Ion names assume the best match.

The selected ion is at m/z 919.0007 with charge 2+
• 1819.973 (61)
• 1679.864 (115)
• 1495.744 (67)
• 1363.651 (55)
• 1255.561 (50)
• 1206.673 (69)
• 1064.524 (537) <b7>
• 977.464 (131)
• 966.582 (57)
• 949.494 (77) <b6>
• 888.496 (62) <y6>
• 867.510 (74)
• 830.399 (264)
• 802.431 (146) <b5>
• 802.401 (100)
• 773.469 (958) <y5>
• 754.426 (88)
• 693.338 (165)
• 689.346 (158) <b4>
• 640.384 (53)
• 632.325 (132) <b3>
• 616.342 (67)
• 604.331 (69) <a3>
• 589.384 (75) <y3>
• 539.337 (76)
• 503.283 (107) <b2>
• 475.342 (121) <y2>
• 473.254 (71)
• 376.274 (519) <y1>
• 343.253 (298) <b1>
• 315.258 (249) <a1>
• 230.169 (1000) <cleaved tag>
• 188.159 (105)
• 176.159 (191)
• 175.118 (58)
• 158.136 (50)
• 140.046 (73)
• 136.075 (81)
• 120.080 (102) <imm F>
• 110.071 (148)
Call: [TMT6plex]-IC[Carbamidomethyl]EGLFDPSNVK[TMT6plex] - 99%
Modifications: a TMT 6/10/11-plex tag on the N-terminus, carbamidomethylation on C2 and a TMT 6/10/11-plex tag on K12
Elemental formula: C76[13C]8H135N17[15N]2O24S
Monoisotopic mass: 1835.9857 Da
Error: +0.6 ppm
Protein match: Actin-like protein 6A (NEMVEDRAFT_v1g157748, A7REX7)
Species: Nematostella vectensis

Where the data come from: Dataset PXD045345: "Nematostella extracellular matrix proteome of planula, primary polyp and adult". The sample comes from Nematostella vectensis. Sample details: material: decellularized mesoglea (extracellular matrix). The proteins underwent trypsin digestion. Mass spectrometer: Q Exactive.